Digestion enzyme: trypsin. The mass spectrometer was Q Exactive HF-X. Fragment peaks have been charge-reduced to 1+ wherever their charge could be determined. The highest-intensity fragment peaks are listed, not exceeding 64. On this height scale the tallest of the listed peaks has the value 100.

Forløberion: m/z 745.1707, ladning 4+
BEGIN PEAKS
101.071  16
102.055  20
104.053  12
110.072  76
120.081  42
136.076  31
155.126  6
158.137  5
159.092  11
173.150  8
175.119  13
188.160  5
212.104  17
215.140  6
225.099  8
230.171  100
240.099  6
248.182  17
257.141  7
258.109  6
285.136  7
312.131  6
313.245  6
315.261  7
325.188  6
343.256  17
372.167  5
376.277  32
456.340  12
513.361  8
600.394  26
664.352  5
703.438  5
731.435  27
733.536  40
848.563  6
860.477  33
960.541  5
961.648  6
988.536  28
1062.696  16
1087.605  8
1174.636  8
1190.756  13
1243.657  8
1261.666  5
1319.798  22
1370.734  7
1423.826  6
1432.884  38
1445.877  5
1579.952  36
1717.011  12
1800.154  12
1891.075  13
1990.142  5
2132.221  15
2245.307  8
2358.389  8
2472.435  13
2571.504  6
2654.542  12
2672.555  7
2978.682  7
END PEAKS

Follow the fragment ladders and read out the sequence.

The precursor's neutral mass is 2976.654 Da, given m/z 745.1707 and charge 4+.

Take water plus a proton (19.018) as the start and read the y series from the C-terminus:
y1 376.277: +357.259 = K(+229.16)
y2 733.536: +357.259 = K(+229.16)
y3 848.563: +115.027 = D
y4 961.648: +113.085 = L/I
y5 1062.696: +101.048 = T
y6 1190.756: +128.060 = Q
y7 1319.798: +129.042 = E
y8 1432.884: +113.086 = L/I
y9 1579.952: +147.068 = F
y10 1717.011: +137.059 = H
y12 1891.075: +174.064 = maybe S + S
y13 1990.142: +99.067 = V
Mass difference, last y ion to MH+: 987.52 = residues not identified by this step

b ladder (N-terminus first), start = proton (1.007):
b1 343.256: +342.249 = L/I with the terminal +229.16
b2 456.340: +113.084 = L/I
b3 513.361: +57.021 = G
b4 600.394: +87.033 = S
b5 731.435: +131.041 = M
b6 860.477: +129.042 = E
b7 988.536: +128.059 = Q
b8 1087.605: +99.069 = V
b9 1174.636: +87.031 = S
b10 1261.666: +87.030 = S

Matched to [TMT6plex]-LLGSMEQVSSHFLEQTLDK[TMT6plex]K[TMT6plex], 2976.656 Da calc. These steps cannot tell L from I.

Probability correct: 99%
Assignments: immonium Q at 101.071, immonium E at 102.055, immonium M at 104.053, immonium H at 110.072, immonium F at 120.081, int. TL at 215.140, int. SH at 225.099, tag ion at 230.171, int. EQ-H2O at 240.099, int. HF-CO at 257.141, int. EQ at 258.109, int. HF at 285.136, int. SSH at 312.131, a1 at 315.261, b1 at 343.256, int. SHF at 372.167, y1 at 376.277, b2 at 456.340, b3 at 513.361, b4 at 600.394, a5 at 703.438, b5 at 731.435, y2 at 733.536, y3 at 848.563, b6 at 860.477, a7 at 960.541, y4 at 961.648, b7 at 988.536, y5 at 1062.696, b8 at 1087.605, b9 at 1174.636, y6 at 1190.756, b10-H2O at 1243.657, b10 at 1261.666, y7 at 1319.798, y8 at 1432.884, y9 at 1579.952, y10 at 1717.011, y12 at 1891.075, y13 at 1990.142